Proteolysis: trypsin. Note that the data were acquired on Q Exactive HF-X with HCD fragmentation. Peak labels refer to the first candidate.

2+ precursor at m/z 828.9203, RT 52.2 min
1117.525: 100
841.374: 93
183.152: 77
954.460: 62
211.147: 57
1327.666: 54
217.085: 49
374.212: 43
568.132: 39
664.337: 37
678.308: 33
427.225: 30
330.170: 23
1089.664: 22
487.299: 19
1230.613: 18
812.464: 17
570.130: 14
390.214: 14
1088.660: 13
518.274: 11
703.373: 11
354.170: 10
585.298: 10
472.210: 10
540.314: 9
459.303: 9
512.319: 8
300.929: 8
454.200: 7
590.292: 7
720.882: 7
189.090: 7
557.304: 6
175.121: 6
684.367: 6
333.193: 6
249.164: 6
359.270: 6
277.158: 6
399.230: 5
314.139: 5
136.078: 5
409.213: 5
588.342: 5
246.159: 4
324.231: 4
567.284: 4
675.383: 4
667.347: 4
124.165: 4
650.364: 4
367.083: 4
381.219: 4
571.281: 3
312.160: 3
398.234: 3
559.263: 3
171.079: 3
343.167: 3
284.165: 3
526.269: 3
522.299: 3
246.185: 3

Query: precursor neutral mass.
1655.826 Da, found by subtracting 1.00728 from the m/z and multiplying the difference by 2.

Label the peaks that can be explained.
- y1, 175.12
- y2, 246.16
- y3, 333.19
- y4, 390.21
- y5, 518.27
- y6, 678.31
- y7, 841.37
- y8, 954.46
- y9, 1117.53
- y9^2, 559.26
- y10, 1230.61
- y11, 1327.67
- y11^2, 664.34
- y12^2, 720.88
- b2, 217.09
- b3, 330.17
- b4, 427.23
- b5, 540.31
- b6, 703.37
- b3-18, 312.16
- b4-18, 409.21
- b5-18, 522.30
- a2, 189.09
- a4, 399.23
- a5, 512.32
- a6, 675.38
- internal LP-28, 183.15
- internal LP, 211.15
- internal IY-28, 249.16
- internal IY, 277.16
- internal LPI, 324.23
- internal PIY, 374.21
- internal LPIY, 487.30
- internal PIYIY, 650.36
- Imm-Y, 136.08

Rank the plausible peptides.
TDLPIYIYC(cam)QGSAR
Reliability: 0.99